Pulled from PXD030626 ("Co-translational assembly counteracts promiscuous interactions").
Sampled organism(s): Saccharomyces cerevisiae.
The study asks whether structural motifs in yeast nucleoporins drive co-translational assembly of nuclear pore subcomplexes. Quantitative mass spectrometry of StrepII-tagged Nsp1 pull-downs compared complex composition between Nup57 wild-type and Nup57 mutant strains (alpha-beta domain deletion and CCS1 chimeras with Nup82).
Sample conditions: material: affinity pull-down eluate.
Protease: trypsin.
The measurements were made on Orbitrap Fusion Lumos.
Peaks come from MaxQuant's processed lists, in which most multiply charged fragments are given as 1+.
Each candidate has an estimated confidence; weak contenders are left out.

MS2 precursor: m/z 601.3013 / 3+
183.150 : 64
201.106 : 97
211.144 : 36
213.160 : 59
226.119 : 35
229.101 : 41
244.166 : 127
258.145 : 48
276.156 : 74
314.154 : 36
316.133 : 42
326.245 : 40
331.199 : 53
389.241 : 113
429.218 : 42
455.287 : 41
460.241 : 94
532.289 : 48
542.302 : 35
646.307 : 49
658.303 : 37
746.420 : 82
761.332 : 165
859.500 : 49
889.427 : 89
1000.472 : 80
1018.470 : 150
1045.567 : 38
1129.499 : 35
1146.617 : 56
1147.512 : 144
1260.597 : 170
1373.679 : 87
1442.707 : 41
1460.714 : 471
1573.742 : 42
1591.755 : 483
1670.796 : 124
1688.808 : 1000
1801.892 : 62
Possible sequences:
- LPMSLLEEKDADESPK [0.99]
Calculated mass: 1800.8815 Da
Explained intensity: 83%
Cleavages seen: 13 of 15
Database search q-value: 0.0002
Residues whose order the peaks leave open: A11-D12, P15-K16
Peak identities: y15 (1688.808), y14 (1591.755), y13 (1460.714), y11 (1260.597), y7 (761.332), y9 (1018.470), y10 (1147.512), y2 (244.166), y15-18 (1670.796), internal-PM-28 (201.106), y4 (460.241), y8 (889.427), y12 (1373.679), a2 (183.150), p (1801.892), y3 (331.199), y6 (646.307), internal-EK (258.145), internal-PMS (316.133), y14-18 (1573.742), b4 (429.218), internal-PM (229.101), y13-18 (1442.707), b2 (211.144), y10-18 (1129.499), b5 (542.302)